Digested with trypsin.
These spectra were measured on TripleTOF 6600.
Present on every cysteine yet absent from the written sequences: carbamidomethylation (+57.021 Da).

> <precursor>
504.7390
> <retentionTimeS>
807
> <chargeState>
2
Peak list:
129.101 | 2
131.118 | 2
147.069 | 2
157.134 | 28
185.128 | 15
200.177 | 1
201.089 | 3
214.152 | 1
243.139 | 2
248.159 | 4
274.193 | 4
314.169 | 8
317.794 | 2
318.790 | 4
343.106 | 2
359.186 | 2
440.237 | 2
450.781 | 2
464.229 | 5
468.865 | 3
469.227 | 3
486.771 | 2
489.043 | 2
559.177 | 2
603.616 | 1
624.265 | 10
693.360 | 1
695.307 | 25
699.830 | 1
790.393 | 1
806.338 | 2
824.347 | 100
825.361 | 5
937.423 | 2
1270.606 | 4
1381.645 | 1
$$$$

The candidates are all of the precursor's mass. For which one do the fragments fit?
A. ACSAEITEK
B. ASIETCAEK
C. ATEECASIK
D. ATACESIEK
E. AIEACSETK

The peptide is AIEACSETK (E). How many b and y ions does each candidate match? 2 for A, 2 for B, 2 for C, 2 for D and 9 for E.

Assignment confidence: high
Assigned peaks: 129.101 = y1-H2O; 157.134 = a2; 185.128 = b2; 248.159 = y2; 314.169 = b3; 359.186 = y3-H2O; 464.229 = y4; 469.227 = y8²⁺; 624.265 = y5; 695.307 = y6; 806.338 = y7-H2O; 824.347 = y7; 937.423 = y8